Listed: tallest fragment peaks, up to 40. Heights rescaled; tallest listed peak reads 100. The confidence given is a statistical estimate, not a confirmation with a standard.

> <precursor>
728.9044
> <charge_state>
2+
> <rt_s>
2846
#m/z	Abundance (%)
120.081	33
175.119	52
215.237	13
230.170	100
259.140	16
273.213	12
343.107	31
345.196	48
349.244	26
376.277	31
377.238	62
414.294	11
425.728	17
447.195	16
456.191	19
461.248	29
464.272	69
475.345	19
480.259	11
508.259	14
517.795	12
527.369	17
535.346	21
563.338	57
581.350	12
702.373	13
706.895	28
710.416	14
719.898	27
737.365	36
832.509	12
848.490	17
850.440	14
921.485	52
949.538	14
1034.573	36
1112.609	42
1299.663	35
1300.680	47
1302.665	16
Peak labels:
175.119	y1 +R
848.490	y8
949.538	y9 +T
1112.609	y10 +Y
345.196	b1 +[+229.1629]-D
508.259	b2 +Y
737.365	b5 +TGA
850.440	b6 +L
921.485	b7 +A
1034.573	b8 +L
259.140	y2-NH3
480.259	a2
719.898	precursor-H2O²⁺
120.081	F immonium
230.170	whole tag
What it could be:
- [+229.1629]-DYTGALALFTR (prob. 99%)
Elemental formula: C64[13C]4H106N15[15N]O19
Calculated monoisotopic mass: 1455.7925 Da
Error: +1.2 ppm
Intensity explained: 44%
Backbone bonds with an ion: 8 of 10
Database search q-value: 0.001
Observed mass: 1455.794 Da
Residues whose order the peaks leave open: G4-A5, F9-T10

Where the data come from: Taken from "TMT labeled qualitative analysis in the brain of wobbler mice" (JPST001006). In terms of species, the sample is from Mus musculus. Sample details: material: brain; tmt mix: wobbler and wild type; fraction: 5. Proteins were subjected to digestion with trypsin. Tandem mass spectra were obtained on Q Exactive.